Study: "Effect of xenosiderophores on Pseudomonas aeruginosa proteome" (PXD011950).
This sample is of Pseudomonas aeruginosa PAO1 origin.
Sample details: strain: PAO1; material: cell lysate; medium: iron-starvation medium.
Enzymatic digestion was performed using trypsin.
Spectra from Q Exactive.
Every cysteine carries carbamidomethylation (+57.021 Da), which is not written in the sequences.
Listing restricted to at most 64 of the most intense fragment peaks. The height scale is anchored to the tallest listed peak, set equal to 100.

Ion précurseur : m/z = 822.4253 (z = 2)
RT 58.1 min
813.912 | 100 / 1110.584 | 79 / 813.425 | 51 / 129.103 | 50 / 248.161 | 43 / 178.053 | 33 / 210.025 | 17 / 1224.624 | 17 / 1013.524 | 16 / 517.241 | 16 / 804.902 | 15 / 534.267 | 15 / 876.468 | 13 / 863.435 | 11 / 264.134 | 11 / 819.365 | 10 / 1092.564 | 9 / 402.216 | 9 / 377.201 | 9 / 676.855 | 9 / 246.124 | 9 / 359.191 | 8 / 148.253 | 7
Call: QYKNPHTGEVIETK - 99%
Calculated mass: 1642.8315 Da | Share of listed intensity explained: 82% | Backbone bonds with an ion: 7 of 13 | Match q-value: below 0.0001 | Precursor neutral mass: 1642.836 Da
Identified fragments: 129.10 = y1-H2O, 248.16 = y2, 264.13 = a2, 359.19 = y3-H2O, 377.20 = y3, 402.22 = b3-H2O, 517.24 = b4-NH3, 534.27 = b4, 676.86 = y12²⁺, 813.43 = parent-H2O²⁺, 813.91 = parent-NH3²⁺, 876.47 = y8, 1013.52 = y9, 1092.56 = y10-H2O, 1110.58 = y10, 1224.62 = y11